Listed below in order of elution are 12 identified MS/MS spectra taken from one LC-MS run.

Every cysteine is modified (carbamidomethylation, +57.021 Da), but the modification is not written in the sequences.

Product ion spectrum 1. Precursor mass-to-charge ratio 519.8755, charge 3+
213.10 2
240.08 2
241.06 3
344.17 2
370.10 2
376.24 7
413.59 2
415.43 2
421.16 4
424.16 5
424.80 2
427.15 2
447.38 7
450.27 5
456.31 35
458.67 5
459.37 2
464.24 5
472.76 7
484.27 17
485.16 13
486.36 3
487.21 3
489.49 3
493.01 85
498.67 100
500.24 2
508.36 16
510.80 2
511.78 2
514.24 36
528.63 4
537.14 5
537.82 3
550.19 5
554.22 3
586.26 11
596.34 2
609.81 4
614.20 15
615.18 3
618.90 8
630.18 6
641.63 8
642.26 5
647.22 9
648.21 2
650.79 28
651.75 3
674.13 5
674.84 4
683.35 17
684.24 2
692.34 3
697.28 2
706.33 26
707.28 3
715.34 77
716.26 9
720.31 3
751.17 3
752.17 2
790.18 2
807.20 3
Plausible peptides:
  KEEMECHEYM(+15.99)R (99%)
Peak labels:
614.20  y4
751.17  y5
376.24  y5++
456.31  y6++
586.26  y8++
650.79  y9++
715.34  y10++
647.22  b5
807.20  b6
472.76  b7++
692.34  b10++
706.33  y10-H2O++
240.08  b2-H2O
683.35  b10-H2O++
514.24  prec-H2O+++
615.18  y4 iso1
648.21  b5 iso1
752.17  y5 iso1

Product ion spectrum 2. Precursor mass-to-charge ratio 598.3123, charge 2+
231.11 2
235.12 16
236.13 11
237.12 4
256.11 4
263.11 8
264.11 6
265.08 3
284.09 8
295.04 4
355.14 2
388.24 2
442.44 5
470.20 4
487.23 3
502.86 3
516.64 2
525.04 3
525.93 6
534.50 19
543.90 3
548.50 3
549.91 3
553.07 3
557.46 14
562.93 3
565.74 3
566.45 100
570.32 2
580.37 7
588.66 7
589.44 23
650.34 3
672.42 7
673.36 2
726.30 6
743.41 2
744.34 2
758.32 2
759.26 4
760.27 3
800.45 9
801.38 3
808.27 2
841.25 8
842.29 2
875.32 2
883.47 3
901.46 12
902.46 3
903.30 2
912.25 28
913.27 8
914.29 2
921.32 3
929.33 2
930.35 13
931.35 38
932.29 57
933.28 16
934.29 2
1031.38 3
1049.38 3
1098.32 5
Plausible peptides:
  M(+15.99)M(+15.99)TGAGNILKK (90%)
Peak labels:
388.24  y3
672.42  y6
743.41  y7
800.45  y8
901.46  y9
295.04  b2
808.27  b8
921.32  b9
1049.38  b10
883.47  y9-H2O
589.44  prec-H2O++
673.36  y6 iso1
801.38  y8 iso1
902.46  y9 iso1

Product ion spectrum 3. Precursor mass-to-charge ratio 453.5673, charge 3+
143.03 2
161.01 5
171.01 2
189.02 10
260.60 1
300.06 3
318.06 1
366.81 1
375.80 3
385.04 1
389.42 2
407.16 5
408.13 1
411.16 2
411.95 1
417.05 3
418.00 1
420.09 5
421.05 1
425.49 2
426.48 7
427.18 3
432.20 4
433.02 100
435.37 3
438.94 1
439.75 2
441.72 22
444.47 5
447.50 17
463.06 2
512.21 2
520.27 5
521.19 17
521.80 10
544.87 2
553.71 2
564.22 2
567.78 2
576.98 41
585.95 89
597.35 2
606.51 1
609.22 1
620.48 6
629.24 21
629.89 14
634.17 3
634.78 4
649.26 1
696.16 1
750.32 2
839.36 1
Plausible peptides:
  TSEYKTEIIM(+15.99)K (99%)
Peak labels:
407.16  y3
520.27  y4
375.80  y6++
439.75  y7++
521.19  y8++
585.95  y9++
629.24  y10++
189.02  b2
576.98  y9-H2O++
300.06  b3-H2O
411.16  b7-H2O++
161.01  a2
447.50  prec-H2O+++
408.13  y3 iso1

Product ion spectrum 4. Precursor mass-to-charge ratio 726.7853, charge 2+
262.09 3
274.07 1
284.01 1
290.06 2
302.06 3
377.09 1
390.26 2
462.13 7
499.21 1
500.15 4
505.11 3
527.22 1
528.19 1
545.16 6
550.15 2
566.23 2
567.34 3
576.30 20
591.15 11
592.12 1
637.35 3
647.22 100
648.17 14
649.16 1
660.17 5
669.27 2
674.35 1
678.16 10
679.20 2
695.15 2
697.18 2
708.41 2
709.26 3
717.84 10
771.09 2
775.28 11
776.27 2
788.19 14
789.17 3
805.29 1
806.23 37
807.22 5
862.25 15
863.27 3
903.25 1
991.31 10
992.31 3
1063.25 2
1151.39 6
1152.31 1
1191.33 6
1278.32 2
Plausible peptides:
  DWCESQPCQSR (99%)
Peak labels:
262.09  y2
390.26  y3
550.15  y4
647.22  y5
775.28  y6
862.25  y7
991.31  y8
1151.39  y9
576.30  y9++
669.27  y10++
302.06  b2
462.13  b3
591.15  b4
678.16  b5
806.23  b6
903.25  b7
1191.33  b9
567.34  y9-H2O++
284.01  b2-H2O
660.17  b5-H2O
788.19  b6-H2O
274.07  a2
717.84  prec-H2O++
592.12  b4 iso1
648.17  y5 iso1
679.20  b5 iso1
776.27  y6 iso1
807.22  b6 iso1
863.27  y7 iso1
992.31  y8 iso1
1152.31  y9 iso1

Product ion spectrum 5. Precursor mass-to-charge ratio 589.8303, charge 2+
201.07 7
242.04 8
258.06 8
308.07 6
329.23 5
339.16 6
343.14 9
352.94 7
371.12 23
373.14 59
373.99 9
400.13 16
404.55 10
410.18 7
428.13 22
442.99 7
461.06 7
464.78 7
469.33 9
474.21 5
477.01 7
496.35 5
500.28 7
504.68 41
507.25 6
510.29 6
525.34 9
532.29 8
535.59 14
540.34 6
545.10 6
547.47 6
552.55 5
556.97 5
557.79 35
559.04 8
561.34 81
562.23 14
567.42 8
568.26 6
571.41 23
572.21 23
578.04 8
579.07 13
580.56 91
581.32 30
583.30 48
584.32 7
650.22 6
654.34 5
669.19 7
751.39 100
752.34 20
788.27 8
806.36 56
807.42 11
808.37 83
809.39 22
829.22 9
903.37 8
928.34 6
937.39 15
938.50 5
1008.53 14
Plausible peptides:
  VAAEGPAPLPTR (99%)
Peak labels:
373.14  y3
583.30  y5
654.34  y6
751.39  y7
808.37  y8
937.39  y9
469.33  y9++
1008.53  y10
504.68  y10++
540.34  y11++
242.04  b3
371.12  b4
428.13  b5
525.34  b6
806.36  b9
903.37  b10
258.06  y2-H2O
410.18  b5-H2O
507.25  b6-H2O
788.27  b9-H2O
343.14  a4
400.13  a5
580.56  prec-H2O++
373.99  y3 iso1
584.32  y5 iso1
752.34  y7 iso1
807.42  b9 iso1
809.39  y8 iso1
938.50  y9 iso1

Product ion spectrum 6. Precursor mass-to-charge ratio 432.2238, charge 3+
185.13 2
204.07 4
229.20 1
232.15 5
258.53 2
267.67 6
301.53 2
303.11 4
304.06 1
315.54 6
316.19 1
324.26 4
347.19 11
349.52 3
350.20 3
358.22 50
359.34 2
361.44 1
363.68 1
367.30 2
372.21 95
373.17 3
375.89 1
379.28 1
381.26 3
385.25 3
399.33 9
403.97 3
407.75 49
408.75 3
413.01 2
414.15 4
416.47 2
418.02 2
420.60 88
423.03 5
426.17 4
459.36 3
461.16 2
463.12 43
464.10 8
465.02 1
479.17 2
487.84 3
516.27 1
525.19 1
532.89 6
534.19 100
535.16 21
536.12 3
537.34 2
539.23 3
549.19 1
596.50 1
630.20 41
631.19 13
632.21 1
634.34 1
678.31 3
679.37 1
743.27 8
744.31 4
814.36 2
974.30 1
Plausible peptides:
  ETFRNLACVGK (99%)
Peak labels:
204.07  y2
303.11  y3
463.12  y4
232.15  y4++
324.26  y6++
459.36  y8++
532.89  y9++
743.27  b6-H2O
407.75  b7-H2O++
350.20  a3
534.19  y5 or b4
464.10  y4 iso1
744.31  b6-H2O iso1

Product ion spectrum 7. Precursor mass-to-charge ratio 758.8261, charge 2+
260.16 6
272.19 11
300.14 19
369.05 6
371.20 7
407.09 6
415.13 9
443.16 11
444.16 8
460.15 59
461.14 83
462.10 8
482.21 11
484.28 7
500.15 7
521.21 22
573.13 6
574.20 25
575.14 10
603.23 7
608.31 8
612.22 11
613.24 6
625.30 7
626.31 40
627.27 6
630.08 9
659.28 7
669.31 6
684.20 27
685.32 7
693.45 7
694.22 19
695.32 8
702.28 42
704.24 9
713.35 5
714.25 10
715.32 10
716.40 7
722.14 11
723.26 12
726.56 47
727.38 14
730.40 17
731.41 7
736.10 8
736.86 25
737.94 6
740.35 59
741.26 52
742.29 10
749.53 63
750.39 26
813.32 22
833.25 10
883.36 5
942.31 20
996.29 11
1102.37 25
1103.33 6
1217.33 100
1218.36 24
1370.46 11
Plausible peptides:
  IWDCEEYNM(+15.99)IK (99%)
Peak labels:
260.16  y2
521.21  y4
684.20  y5
813.32  y6
942.31  y7
1102.37  y8
1217.33  y9
702.28  y10++
300.14  b2
415.13  b3
575.14  b4
704.24  b5
833.25  b6
996.29  b7
1370.46  b10
272.19  a2
749.53  prec-H2O++
685.32  y5 iso1
1103.33  y8 iso1
1218.36  y9 iso1

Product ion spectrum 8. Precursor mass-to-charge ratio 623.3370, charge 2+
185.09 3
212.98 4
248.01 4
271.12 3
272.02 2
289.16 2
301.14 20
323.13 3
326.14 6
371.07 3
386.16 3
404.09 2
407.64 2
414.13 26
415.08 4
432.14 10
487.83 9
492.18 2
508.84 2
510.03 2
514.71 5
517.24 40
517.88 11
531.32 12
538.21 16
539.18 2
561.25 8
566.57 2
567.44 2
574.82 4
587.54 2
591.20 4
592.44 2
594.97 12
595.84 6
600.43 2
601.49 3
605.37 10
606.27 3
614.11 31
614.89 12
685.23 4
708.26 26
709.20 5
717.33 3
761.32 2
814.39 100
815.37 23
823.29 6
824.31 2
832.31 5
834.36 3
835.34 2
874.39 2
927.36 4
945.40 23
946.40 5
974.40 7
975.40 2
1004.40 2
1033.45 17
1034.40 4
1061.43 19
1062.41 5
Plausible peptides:
  AISCPGVFLPGK (99%)
Peak labels:
301.14  y3
561.25  y5
717.33  y7
814.39  y8
974.40  y9
487.83  y9++
1061.43  y10
531.32  y10++
185.09  b2
432.14  b4
685.23  b7
832.31  b8
945.40  b9
927.36  b9-H2O
404.09  a4
414.13  b4-H2O or y4
614.11  prec-H2O++
815.37  y8 iso1
946.40  b9 iso1
975.40  y9 iso1
1062.41  y10 iso1

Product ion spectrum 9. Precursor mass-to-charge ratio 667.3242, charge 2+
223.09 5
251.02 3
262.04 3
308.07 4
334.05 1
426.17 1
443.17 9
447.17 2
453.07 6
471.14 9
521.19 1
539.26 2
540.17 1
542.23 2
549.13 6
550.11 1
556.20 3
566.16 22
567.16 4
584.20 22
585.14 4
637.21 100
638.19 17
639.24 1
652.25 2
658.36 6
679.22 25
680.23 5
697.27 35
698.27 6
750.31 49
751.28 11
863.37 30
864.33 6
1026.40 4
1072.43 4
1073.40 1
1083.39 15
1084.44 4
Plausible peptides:
  SYGYLLPYDSR (99%)
Peak labels:
262.04  y2
540.17  y4
637.21  y5
750.31  y6
863.37  y7
1026.40  y8
1083.39  y9
251.02  b2
308.07  b3
471.14  b4
584.20  b5
697.27  b6
1072.43  b9
453.07  b4-H2O
566.16  b5-H2O
679.22  b6-H2O
223.09  a2
443.17  a4
556.20  a5
658.36  prec-H2O++
567.16  b5-H2O iso1
585.14  b5 iso1
638.19  y5 iso1
680.23  b6-H2O iso1
698.27  b6 iso1
751.28  y6 iso1
864.33  y7 iso1
1073.40  b9 iso1
1084.44  y9 iso1

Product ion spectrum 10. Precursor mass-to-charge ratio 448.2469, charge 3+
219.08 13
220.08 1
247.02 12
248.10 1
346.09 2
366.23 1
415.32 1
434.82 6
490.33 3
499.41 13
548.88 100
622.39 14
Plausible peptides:
  VFVEGWTHLVR (90%)
Peak labels:
434.82  y7++
499.41  y8++
548.88  y9++
622.39  y10++
247.02  b2
490.33  y8-H2O++
219.08  a2

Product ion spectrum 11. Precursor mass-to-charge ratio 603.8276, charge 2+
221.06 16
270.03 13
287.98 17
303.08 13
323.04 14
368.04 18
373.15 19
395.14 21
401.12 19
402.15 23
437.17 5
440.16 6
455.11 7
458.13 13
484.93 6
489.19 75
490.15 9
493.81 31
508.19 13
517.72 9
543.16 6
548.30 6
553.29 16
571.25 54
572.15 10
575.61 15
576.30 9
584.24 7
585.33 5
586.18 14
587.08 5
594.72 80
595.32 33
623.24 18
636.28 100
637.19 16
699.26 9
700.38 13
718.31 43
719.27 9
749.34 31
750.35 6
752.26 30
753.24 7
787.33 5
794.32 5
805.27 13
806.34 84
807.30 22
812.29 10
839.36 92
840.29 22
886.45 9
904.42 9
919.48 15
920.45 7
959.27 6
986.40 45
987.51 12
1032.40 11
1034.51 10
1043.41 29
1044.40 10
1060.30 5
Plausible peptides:
  ATDLGLFSVQR (99%)
Peak labels:
303.08  y2
402.15  y3
489.19  y4
636.28  y5
749.34  y6
806.34  y7
919.48  y8
1034.51  y9
517.72  y9++
287.98  b3
401.12  b4
458.13  b5
571.25  b6
718.31  b7
805.27  b8
904.42  b9
1032.40  b10
270.03  b3-H2O
440.16  b5-H2O
553.29  b6-H2O
700.38  b7-H2O
787.33  b8-H2O
886.45  b9-H2O
373.15  a4
543.16  a6
594.72  prec-H2O++
490.15  y4 iso1
572.15  b6 iso1
637.19  y5 iso1
719.27  b7 iso1
750.35  y6 iso1
807.30  y7 iso1
920.45  y8 iso1

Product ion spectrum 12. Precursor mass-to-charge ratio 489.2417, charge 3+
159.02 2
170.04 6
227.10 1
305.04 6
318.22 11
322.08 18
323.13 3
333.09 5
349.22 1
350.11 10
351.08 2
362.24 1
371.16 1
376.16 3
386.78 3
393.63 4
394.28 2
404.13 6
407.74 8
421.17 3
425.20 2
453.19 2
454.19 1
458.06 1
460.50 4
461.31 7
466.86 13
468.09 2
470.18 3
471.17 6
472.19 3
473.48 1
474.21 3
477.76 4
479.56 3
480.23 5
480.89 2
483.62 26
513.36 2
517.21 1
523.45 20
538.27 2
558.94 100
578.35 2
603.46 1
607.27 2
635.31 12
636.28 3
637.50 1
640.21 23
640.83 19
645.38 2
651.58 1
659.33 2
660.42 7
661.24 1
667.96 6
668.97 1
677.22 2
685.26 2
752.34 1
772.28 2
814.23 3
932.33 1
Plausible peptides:
  WYAICHPLMFK (99%)
Peak labels:
635.31  y5
318.22  y5++
772.28  y6
386.78  y6++
466.86  y7++
523.45  y8++
558.94  y9++
640.21  y10++
350.11  b2
421.17  b3
660.42  b10++
322.08  a2
483.62  prec-H2O+++
351.08  b2 iso1
636.28  y5 iso1

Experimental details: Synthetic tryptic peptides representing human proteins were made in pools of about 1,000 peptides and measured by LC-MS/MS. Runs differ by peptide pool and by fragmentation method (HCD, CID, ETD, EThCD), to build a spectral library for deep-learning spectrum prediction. Experimental condition: run type: standard; material: synthetic tryptic peptide pool. Instrument: Orbitrap Fusion ETD, CID. Low-resolution MS/MS; allow 0.5 m/z on fragment masses. No biological sample was used; the peptides were synthesised.